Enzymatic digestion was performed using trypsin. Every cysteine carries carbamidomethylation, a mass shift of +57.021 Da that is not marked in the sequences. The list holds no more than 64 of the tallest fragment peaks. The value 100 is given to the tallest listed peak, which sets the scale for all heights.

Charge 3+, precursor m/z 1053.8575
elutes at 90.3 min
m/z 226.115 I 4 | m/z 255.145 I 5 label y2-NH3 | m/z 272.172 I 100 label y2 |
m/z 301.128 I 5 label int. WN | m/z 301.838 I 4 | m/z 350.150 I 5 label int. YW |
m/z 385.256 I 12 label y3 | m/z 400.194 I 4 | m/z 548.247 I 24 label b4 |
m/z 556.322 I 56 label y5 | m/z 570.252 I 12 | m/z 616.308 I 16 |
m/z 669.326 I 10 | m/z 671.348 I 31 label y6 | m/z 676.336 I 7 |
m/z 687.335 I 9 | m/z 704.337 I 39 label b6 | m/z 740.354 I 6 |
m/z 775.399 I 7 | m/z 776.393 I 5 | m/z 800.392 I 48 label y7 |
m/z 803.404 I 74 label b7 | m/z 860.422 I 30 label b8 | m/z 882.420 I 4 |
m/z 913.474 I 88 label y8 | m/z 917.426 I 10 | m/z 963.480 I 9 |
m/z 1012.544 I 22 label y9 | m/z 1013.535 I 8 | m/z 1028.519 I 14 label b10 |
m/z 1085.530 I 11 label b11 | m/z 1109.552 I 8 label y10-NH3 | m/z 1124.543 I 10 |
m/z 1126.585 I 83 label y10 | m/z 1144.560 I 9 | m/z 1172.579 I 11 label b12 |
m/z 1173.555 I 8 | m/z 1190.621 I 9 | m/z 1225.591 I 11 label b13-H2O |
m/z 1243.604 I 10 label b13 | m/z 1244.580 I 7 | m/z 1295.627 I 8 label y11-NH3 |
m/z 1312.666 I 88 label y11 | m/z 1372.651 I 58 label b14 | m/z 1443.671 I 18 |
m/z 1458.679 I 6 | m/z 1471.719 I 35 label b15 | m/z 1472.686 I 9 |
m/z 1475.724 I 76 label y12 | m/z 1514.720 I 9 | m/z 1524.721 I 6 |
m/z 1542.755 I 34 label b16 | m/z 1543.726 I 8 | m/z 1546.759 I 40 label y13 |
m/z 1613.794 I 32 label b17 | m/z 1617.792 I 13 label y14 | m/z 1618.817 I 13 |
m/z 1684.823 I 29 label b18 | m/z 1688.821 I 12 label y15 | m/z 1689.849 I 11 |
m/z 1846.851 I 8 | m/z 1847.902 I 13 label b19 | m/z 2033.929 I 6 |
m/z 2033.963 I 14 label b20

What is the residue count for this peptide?
30 residues in total.

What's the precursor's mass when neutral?
M = (m/z − 1.00728) × 3 = 3158.551 Da.

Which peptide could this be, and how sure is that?
REFDGVVGPAGSAEVAAAYWNVLEDGNIPR 0.99

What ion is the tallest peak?
Peak m/z 272.172 -> y2: the last 2 residues (PR), charge 1+.

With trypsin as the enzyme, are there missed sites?
It contains 1, located after R1.